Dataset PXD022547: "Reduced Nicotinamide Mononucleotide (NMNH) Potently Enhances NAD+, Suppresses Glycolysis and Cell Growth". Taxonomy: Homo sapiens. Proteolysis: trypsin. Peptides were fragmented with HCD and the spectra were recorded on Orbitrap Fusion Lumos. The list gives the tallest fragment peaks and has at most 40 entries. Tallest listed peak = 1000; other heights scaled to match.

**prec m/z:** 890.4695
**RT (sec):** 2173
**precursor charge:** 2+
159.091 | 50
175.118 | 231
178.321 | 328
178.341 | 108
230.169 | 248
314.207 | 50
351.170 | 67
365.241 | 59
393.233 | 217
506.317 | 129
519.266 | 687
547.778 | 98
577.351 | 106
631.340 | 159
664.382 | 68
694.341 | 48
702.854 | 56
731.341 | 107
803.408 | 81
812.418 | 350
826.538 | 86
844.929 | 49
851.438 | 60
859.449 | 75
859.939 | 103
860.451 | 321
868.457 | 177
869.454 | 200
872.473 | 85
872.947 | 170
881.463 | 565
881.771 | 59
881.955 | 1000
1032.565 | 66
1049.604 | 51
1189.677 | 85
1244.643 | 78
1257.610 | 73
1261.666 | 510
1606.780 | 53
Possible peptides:
#1 (tmt)-YIASTQRPDGTWR (99%)
Modified residues: a TMT 6/10/11-plex tag on the N-terminus
Molecular formula: C76[13C]4H123N22[15N]O23
Species: Homo sapiens
Peak assignments:
159.091	imm W
175.118	y1
230.169	whole tag
365.241	a1
393.233	b1
506.317	b2
519.266	y4
577.351	b3
631.340	b9++
664.382	b4
731.341	y6
803.408	b12++
881.463	parent-H2O++
881.955	parent-NH3++
1032.565	b7-NH3
1049.604	b7
1244.643	b9-NH3
1257.610	y11-NH3
1261.666	b9